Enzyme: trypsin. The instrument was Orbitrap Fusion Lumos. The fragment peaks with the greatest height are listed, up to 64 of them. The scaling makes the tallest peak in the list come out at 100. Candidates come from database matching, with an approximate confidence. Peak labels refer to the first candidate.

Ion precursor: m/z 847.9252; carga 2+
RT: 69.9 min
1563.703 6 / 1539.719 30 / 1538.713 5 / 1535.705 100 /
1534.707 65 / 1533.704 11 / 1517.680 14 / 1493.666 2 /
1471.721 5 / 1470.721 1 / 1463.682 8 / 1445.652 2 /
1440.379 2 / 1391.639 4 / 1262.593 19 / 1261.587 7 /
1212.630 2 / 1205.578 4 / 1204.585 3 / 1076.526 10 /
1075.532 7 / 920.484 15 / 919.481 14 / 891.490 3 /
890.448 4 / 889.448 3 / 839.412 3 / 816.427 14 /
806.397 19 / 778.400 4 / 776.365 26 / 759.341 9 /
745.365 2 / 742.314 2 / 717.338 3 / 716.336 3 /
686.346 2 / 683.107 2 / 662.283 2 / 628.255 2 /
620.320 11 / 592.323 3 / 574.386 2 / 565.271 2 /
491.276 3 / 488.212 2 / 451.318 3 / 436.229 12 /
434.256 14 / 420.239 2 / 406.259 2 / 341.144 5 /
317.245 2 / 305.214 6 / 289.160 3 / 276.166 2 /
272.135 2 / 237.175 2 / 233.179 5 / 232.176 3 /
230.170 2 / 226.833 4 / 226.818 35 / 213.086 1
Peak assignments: y3 +GGR = 289.160, y4 +F = 436.229, y5 +E = 565.271, y7 +PN = 776.365, y8 +I = 889.448, y9 +W = 1075.532, y11 +GE = 1261.587, b1 +(+304.21)-E = 434.256, b2 +G = 491.276, b3 +E = 620.320, b4 +W = 806.397, b5 +I = 919.481, y3-NH3 = 272.135, y6-NH3 = 662.283, y7-NH3 = 759.341, a1 = 406.259, a3 = 592.323, a4 = 778.400, a5 = 891.490, p-NH3^2 = 839.412, internal-PNE = 341.144, internal-PNEF = 488.212, tag ion = 305.214, b5 iso1 = 920.484
Best hit: (+304.21)-EGEWIPNEFGGR
Reliability: very high
Runners-up: n/a
PTMs: a TMTpro tag on the N-terminus | Theoretical neutral mass: 1693.8385 Da | Share of listed intensity explained: 31% | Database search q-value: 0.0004 | Precursor neutral mass: 1693.836 Da | Order taken from the database: P6-N7, G10-R12